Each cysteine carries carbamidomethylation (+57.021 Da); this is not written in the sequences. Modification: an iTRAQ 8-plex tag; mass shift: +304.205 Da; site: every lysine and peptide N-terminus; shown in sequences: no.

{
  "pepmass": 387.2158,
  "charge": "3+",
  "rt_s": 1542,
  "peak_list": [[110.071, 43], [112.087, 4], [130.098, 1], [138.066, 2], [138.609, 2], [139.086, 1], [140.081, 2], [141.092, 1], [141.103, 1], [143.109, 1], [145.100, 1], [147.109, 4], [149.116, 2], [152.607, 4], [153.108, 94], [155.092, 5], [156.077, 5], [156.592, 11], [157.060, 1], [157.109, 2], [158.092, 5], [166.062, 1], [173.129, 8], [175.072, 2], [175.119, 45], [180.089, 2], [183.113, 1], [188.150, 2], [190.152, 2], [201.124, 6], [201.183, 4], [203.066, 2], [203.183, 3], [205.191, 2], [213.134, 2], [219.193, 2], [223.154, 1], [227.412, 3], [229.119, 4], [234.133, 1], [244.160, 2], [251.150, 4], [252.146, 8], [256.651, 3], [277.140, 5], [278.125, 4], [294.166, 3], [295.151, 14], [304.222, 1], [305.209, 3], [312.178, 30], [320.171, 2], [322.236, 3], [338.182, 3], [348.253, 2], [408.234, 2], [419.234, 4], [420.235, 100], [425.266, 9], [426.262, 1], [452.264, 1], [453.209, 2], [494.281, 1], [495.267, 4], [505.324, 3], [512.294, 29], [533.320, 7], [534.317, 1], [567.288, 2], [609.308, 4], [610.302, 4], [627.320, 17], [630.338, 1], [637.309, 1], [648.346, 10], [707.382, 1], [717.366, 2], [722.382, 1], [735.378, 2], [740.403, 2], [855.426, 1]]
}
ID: DLDSLHR (prob. 0.99)
Modifications: only the fixed ones; Error: -3.8 ppm; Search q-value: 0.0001; Precursor neutral mass: 1158.626 Da; Order not shown by the fragments: none
Peak identities: H immonium = 110.071 | R-NH3 immonium = 112.087 | y2²⁺ = 156.592 | y1-H2O = 157.109 | y1-NH3 = 158.092 | SL-CO internal = 173.129 | DS-CO internal = 175.072 | y1 = 175.119 | SL-H2O internal = 183.113 | SL internal = 201.124 | DS internal = 203.066 | y3²⁺ = 213.134 | LH-CO internal = 223.154 | LD internal = 229.119 | LH internal = 251.150 | y4²⁺ = 256.651 | y2-H2O = 294.166 | y2-NH3 = 295.151 | y2 = 312.178 | SLH-H2O internal = 320.171 | SLH internal = 338.182 | y3-NH3 = 408.234 | b1 = 420.235 | y3 = 425.266 | DSLH internal = 453.209 | y4-H2O = 494.281 | y4-NH3 = 495.267 | a2 = 505.324 | y4 = 512.294 | b2 = 533.320 | y5-H2O = 609.308 | y5 = 627.320 | b3-H2O = 630.338 | b3 = 648.346 | a4 = 707.382 | b4-H2O = 717.366 | b4 = 735.378 | y6 = 740.403

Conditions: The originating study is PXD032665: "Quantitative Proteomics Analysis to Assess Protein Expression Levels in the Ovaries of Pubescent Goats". Organism(s): Capra hircus. The proteins were cleaved with trypsin. Spectra were acquired on Q Exactive HF.